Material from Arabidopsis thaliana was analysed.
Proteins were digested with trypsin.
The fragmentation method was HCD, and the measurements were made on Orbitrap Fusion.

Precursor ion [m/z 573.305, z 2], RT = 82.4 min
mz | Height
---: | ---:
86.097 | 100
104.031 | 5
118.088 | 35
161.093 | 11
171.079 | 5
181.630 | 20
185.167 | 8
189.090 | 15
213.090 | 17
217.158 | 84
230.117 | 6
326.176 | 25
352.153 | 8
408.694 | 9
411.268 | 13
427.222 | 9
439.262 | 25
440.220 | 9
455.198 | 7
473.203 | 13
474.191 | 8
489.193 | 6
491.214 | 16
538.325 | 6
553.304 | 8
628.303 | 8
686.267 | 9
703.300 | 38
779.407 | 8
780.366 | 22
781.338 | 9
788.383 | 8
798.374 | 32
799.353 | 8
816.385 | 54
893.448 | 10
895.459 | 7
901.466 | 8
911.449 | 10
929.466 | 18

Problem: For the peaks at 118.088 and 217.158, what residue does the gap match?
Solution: The gap equals 99.070 and corresponds to valine (V), which has a residue mass of 99.068.

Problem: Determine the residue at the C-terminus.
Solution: Valine, i.e. V.

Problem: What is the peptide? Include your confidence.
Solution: {"TSSTNPDLIVV": "99%"}

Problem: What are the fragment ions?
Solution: 118.088 = y1 | 217.158 = y2 | 189.090 = b2 | 491.214 = b5 | 703.300 = b7 | 816.385 = b8 | 929.466 = b9 | 171.079 = b2-H2O | 473.203 = b5-H2O | 474.191 = b5-NH3 | 686.267 = b7-NH3 | 798.374 = b8-H2O | 799.353 = b8-NH3 | 161.093 = a2 | 213.090 = int(PD) | 326.176 = int(PDL) | 439.262 = int(PDLI) | 440.220 = int(NPDL) | 86.097 = immonium L/I

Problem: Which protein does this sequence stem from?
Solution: (thale cress) hypothetical protein (AT9943_LOCUS3214, A0A7G2E0W2), residues 234 to 244 (not unique: other genes encoding it, 4).

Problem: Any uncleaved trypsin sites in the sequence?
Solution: No missed sites.